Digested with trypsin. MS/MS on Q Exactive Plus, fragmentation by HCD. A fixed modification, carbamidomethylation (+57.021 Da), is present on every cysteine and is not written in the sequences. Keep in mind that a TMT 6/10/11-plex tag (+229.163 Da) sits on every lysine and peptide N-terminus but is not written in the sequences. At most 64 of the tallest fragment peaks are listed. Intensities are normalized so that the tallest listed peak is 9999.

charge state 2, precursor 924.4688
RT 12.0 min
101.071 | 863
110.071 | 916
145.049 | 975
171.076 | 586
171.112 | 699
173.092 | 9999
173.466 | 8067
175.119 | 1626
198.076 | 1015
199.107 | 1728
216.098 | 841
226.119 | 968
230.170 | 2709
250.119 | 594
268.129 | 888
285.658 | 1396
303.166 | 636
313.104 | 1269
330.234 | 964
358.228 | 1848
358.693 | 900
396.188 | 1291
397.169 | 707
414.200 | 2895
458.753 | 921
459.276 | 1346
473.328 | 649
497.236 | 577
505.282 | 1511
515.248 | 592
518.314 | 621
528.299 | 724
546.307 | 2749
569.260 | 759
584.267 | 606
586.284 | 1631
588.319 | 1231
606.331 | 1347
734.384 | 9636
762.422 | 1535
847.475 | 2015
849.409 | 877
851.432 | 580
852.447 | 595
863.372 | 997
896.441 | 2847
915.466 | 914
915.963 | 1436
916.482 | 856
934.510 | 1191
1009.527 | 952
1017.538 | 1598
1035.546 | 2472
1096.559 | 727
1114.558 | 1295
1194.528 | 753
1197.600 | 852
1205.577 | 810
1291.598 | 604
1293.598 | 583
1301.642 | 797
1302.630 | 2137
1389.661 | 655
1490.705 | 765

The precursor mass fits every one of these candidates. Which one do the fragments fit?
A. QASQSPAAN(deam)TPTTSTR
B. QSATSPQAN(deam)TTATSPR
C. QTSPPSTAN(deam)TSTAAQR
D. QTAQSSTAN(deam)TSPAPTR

The peptide is QTSPPSTAN(deam)TSTAAQR (C).

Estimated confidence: very likely
Close rivals: QTSPPSTANTSTAAQ(deam)R - long shot
Annotation (top candidate): imm(Q) 101.071, y1 175.119, tag ion 230.170, a1 330.234, b1 358.228, b2 459.276, a3 518.314, b3-H2O 528.299, b3 546.307, internal-PPSTAN(deam) 569.260, y7 734.384, y8 849.409, prec-H2O²⁺ 915.466, prec-NH3²⁺ 915.963, b9 1114.558, b10-H2O 1197.600, y12 1205.577, b11 1302.630, y14 1389.661, y15 1490.705